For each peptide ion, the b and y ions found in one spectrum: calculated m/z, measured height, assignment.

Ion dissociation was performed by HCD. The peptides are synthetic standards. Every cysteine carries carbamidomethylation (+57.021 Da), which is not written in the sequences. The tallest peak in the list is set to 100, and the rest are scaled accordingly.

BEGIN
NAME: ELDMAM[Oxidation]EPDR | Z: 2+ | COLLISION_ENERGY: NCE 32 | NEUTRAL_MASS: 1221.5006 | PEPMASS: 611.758
                 n            peak_mz Relative intensity         annotation
===========================================================================
                 1            175.119                 36                 y1
                 2            243.134                 16                 b2
                 3            290.146                  2                 y2
                 4            358.161                 24                 b3
                 5            367.661                  7             y6(2+)
                 6            387.199                 81                 y3
                 7            433.181                  8             y7(2+)
                 8            490.694                  3             y8(2+)
                 9            516.241                 50                 y4
                10            663.277                 65                 y5
                11            734.314                100                 y6
                12            865.354                 34                 y7
                13            980.381                 74                 y8
END

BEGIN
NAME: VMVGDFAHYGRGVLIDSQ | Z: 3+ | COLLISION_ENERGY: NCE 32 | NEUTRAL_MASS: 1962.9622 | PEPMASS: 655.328
                 n            peak_mz Relative intensity         annotation
===========================================================================
                 1            147.076                 73                 y1
                 2            231.116                100                 b2
                 3            234.108                 48                 y2
                 4            330.185                  8                 b3
                 5            349.135                  6                 y3
                 6            462.219                  8                 y4
                 7            622.823                 12            y11(2+)
                 8            695.340                 21            b13(2+)
                 9            731.875                  7            y13(2+)
                10            751.882                 40            b14(2+)
                11            817.900                 40            y15(2+)
                12            865.938                 26            b16(2+)
                13            867.434                 75            y16(2+)
                14            932.954                 23            y17(2+)
                15            944.516                 40                 y9
                16           1107.579                 47                y10
                17           1244.638                 36                y11
END

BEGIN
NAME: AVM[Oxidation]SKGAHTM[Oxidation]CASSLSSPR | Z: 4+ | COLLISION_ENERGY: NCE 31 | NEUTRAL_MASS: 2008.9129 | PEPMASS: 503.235
                 n            peak_mz Relative intensity         annotation
===========================================================================
                 1            171.113                  6                 b2
                 2            175.119                  8                 y1
                 3            223.622                  1             y4(2+)
                 4            272.172                 15                 y2
                 5            280.164                  2             y5(2+)
                 6            318.148                  5                 b3
                 7            359.204                 17                 y3
                 8            402.840                  1            b11(3+)
                 9            405.180                  1                 b4
                10            446.236                100                 y4
                11            450.224                  1             b9(2+)
                12            455.530                  1            b13(3+)
                13            523.742                  7            b10(2+)
                14            559.320                 12                 y5
                15            603.757                 12            b11(2+)
                16            639.275                 12            b12(2+)
                17            646.352                 17                 y6
                18            682.791                  4            b13(2+)
                19            726.307                  8            b14(2+)
                20            733.384                  4                 y7
                21            798.393                  2                 b8
END

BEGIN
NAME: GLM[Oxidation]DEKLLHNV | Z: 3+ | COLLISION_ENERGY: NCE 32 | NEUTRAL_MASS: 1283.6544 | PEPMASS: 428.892
                 n            peak_mz Relative intensity         annotation
===========================================================================
                 1            118.086                 20                 y1
                 2            171.113                 52                 b2
                 3            232.129                 59                 y2
                 4            298.182                  6             y5(2+)
                 5            318.148                 10                 b3
                 6            362.229                  8             y6(2+)
                 7            369.188                100                 y3
                 8            426.751                 14             y7(2+)
                 9            433.175                  4                 b4
                10            482.272                 38                 y4
                11            484.264                 17             y8(2+)
                12            557.782                 49             y9(2+)
                13            562.218                  4                 b5
                14            595.356                 40                 y5
                15            723.451                 26                 y6
                16            803.397                  6                 b7
                17            852.494                 17                 y7
                18            967.521                 12                 y8
END